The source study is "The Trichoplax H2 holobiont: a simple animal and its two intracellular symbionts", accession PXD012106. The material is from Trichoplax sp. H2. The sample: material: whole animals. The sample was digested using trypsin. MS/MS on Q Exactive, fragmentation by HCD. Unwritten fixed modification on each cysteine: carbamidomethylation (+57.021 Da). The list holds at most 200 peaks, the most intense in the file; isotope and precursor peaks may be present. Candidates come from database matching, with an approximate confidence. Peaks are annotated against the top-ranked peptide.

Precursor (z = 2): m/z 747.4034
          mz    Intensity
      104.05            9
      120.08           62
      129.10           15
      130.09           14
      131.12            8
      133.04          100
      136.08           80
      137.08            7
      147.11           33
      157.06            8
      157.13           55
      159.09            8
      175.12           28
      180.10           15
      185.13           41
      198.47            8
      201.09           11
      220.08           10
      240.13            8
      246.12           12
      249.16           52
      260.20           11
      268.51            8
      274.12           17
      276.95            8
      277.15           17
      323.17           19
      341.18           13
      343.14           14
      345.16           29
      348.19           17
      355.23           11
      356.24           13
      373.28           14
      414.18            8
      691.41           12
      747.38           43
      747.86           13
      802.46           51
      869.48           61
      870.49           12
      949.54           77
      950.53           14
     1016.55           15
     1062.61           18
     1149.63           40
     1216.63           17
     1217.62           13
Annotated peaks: 120.08 immonium F | 129.10 y1-H2O | 130.09 y1-NH3 | 133.04 immonium C(cam) | 147.11 y1 | 157.13 a2 | 185.13 b2 | 260.20 y2 | 345.16 b3 | 348.19 SLF internal | 373.28 y3 | 414.18 b4-H2O | 802.46 y7 | 949.54 y8 | 950.53 y8 iso1 | 1062.61 y9 | 1149.63 y10
Rank 1: ALCSLFSENVLLK (prob. 99%)
Mods: only the fixed ones
Formula: C67H112N16O20S
Monoisotopic mass: 1492.7960 Da
Intensity explained: 51%
Bonds covered: 8 of 12
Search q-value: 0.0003
Protein: Acid phosphatase (TRIADDRAFT_52339, B3RI07)
Residues: 169-181
Order taken from the database: A1-L2, S7-V10